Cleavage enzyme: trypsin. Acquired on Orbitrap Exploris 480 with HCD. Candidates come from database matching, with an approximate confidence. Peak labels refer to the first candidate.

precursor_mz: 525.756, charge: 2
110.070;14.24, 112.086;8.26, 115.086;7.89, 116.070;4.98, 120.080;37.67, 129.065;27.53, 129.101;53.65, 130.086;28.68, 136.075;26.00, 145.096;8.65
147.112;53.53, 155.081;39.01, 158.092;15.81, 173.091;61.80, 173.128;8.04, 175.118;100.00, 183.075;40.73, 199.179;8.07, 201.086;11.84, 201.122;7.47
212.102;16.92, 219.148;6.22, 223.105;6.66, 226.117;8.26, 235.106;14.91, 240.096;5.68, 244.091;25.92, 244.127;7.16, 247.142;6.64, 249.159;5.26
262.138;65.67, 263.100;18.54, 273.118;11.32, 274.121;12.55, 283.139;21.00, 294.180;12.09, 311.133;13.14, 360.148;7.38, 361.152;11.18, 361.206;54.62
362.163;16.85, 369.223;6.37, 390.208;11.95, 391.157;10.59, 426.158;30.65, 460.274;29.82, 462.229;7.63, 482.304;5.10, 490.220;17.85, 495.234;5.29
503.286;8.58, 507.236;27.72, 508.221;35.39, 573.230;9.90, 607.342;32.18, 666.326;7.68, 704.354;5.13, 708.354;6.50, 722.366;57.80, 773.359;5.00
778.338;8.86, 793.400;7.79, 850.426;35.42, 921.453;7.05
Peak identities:
immonium F	120.08
int. AG	129.07
y1-H2O	129.10
y1-NH3	130.09
y1	147.11
a2	173.09
b2-H2O	183.08
b2	201.09
int. FV-CO	219.15
int. DF-CO	235.11
b3-H2O	240.10
int. GAD	244.09
y2-H2O	244.13
int. FV	247.14
y2	262.14
int. DF	263.10
b4-H2O	311.13
y3	361.21
int. GADF	391.16
b5-H2O	426.16
y4	460.27
b6-H2O	573.23
y5	607.34
y6-H2O	704.35
y6	722.37
y7	793.40
y8	850.43
Peptide call: EAGADFVVDK
How sure: 0.99
Modified residues: none
Formula: C46H71N11O17
Cleavages seen: 8 of 9
Precursor neutral mass: 1049.497 Da
Residues the ladder does not order: E1-A2